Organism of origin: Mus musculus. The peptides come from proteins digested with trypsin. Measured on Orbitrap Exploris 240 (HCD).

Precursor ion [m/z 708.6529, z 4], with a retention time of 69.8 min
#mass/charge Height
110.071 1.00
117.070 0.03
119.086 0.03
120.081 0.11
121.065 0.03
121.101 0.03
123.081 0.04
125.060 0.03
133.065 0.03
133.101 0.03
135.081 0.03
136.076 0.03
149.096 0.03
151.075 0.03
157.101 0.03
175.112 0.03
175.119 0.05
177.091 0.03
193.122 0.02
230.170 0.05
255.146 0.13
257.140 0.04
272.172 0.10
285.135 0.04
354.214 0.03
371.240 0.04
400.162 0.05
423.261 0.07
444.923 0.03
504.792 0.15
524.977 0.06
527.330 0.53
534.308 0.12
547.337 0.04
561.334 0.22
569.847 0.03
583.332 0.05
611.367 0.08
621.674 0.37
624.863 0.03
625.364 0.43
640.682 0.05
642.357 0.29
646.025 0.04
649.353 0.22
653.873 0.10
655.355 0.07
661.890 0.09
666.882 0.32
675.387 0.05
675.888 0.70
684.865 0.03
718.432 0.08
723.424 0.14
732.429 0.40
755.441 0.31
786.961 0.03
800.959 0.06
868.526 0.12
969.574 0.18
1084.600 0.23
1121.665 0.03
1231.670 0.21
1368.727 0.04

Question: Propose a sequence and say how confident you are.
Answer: (+229.16)-EK(+229.16)EYLQTLHFDTLLDGVVPR
Probability: 0.99

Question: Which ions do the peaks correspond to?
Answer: 110.071: H immonium | 120.081: F immonium | 136.076: Y immonium | 175.119: y1 | 230.170: intact tag | 255.146: y2-NH3 | 257.140: internal HF-CO | 272.172: y2 | 285.135: internal HF | 354.214: y3-NH3 | 371.240: y3 | 400.162: internal HFD | 423.261: b3^2+ | 504.792: b4^2+ | 527.330: y5 | 534.308: b9^3+ | 561.334: b5^2+ | 583.332: b10^3+ | 621.674: b11^3+ | 625.364: b6^2+ | 642.357: y6 | 655.355: b12^3+ | 666.882: b7-H2O^2+ | 675.888: b7^2+ | 684.865: y12^2+ | 723.424: b8-H2O^2+ | 732.429: b8^2+ | 755.441: y7 | 800.959: b9^2+ | 868.526: y8 | 969.574: y9 | 1084.600: y10 | 1121.665: b5 | 1231.670: y11 | 1368.727: y12